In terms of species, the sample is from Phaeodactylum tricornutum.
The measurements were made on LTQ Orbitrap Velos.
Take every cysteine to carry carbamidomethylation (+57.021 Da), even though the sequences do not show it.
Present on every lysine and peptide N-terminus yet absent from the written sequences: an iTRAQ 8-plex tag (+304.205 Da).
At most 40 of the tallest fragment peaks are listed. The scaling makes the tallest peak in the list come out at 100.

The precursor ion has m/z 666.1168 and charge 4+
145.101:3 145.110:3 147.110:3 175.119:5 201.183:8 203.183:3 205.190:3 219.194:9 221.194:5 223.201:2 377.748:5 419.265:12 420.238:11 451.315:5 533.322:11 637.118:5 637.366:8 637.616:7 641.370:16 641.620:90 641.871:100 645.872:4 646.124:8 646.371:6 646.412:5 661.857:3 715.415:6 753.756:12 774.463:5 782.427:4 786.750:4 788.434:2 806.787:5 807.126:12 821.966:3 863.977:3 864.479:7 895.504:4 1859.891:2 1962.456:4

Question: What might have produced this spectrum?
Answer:
1) DLLQFEEKDT(ph)FKR | 99%

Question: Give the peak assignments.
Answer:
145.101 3 unknown
145.110 3 unknown
147.110 3 unknown
175.119 5 y1
201.183 8 unknown
203.183 3 unknown
205.190 3 unknown
219.194 9 unknown
221.194 5 unknown
223.201 2 unknown
377.748 5 y3^2
419.265 12 y4-H3PO4^2
420.238 11 b1
451.315 5 unknown
533.322 11 b2
637.118 5 unknown
637.366 8 unknown
637.616 7 unknown
641.370 16 unknown
641.620 90 precursor-H3PO4^4
641.871 100 precursor-H3PO4^4 M+1
645.872 4 unknown
646.124 8 unknown
646.371 6 unknown
646.412 5 b3
661.857 3 precursor-NH3^4
715.415 6 unknown
753.756 12 unknown
774.463 5 b4
782.427 4 unknown
786.750 4 unknown
788.434 2 unknown
806.787 5 unknown
807.126 12 unknown
821.966 3 y8-H3PO4^2
863.977 3 b9^2
864.479 7 unknown
895.504 4 y9-H3PO4^2
1859.891 2 unknown
1962.456 4 unknown